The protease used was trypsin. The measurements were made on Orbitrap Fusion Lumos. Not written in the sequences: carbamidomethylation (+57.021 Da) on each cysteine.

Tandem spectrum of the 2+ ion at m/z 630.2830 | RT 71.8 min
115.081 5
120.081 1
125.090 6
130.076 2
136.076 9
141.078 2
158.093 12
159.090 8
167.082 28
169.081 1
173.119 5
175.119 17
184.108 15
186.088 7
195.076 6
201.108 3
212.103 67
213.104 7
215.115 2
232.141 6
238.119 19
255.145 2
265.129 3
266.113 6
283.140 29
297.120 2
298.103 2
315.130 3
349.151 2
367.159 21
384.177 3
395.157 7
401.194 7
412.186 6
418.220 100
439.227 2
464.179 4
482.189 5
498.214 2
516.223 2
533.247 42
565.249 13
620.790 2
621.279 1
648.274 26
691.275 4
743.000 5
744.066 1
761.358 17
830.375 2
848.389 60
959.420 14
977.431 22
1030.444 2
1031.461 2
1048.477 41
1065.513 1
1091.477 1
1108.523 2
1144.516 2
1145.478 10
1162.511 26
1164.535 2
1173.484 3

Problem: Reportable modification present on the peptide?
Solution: No, nothing to report.

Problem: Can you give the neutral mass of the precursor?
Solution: The value is 1258.551 Da, the product of (m/z − 1.00728) and 2.

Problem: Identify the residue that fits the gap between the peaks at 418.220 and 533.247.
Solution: The gap comes to 115.027. The residue that fits is aspartate (D), residue mass 115.027.

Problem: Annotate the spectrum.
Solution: 175.12 (y1 +R); 232.14 (y2 +G); 418.22 (y3 +W); 533.25 (y4 +D); 648.27 (y5 +D); 761.36 (y6 +I); 848.39 (y7 +S); 977.43 (y8 +E); 1048.48 (y9 +A); 1162.51 (y10 +N); 212.10 (b2 +PN); 283.14 (b3 +A); 412.19 (b4 +E); 158.09 (y1-NH3); 215.12 (y2-NH3); 401.19 (y3-NH3); 516.22 (y4-NH3); 830.38 (y7-H2O); 959.42 (y8-H2O); 1145.48 (y10-NH3); 195.08 (b2-NH3); 265.13 (b3-H2O); 266.11 (b3-NH3); 395.16 (b4-NH3); 482.19 (b5-NH3); 184.11 (a2); 255.15 (a3); 621.28 (parent-H2O^2); 186.09 (int. NA); 297.12 (int. NAE-H2O); 315.13 (int. NAE); 159.09 (Imm-W); 213.10 (b2 isotope)

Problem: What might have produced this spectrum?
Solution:
* PNAESIDDWGR (secure)

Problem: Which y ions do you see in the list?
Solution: y1, y2, y3, y4, y5, y6, y7, y8, y9 and y10.

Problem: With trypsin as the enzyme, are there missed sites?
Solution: No site was missed.

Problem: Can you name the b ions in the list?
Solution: b2, b3 and b4.